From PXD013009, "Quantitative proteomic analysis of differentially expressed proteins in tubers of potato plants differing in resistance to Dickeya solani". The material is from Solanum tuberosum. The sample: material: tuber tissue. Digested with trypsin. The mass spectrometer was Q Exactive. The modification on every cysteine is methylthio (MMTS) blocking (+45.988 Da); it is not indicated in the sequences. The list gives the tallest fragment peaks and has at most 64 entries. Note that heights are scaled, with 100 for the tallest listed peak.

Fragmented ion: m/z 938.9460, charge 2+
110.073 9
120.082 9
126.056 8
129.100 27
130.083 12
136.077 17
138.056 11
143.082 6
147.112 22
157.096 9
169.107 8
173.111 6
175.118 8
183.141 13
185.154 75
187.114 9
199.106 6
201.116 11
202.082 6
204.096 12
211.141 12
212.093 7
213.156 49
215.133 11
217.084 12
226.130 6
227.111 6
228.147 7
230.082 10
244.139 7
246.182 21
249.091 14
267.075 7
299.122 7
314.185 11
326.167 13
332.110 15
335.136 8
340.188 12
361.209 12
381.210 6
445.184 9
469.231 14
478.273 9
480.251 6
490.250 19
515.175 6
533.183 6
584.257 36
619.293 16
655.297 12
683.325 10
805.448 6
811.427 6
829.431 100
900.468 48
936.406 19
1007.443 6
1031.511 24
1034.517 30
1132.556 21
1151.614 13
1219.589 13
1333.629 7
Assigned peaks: 147.112: y1 +K, 246.182: y2 +V, 361.209: y3 +D, 490.250: y4 +E, 619.293: y5 +E, 829.431: y7 +PL, 900.468: y8 +A, 1031.511: y9 +M, 1132.556: y10 +T, 1219.589: y11 +S, 1333.629: y12 +N, 811.427: y7-H2O, 332.110: internal TDD, 340.188: internal PLE, 469.231: internal PLEE, 584.257: internal PLEED, 683.325: internal PLEEDV
First choice: VLTDDNSTMAPLEEDVK
Est. probability: 99%
Modified residues: none
Chemical formula: C78H129N19O32S
Theoretical neutral mass: 1875.8772 Da
Precursor error: +0.1 ppm
Intensity explained: 41%
Cleavages seen: 11 of 16
Measured neutral mass: 1875.877 Da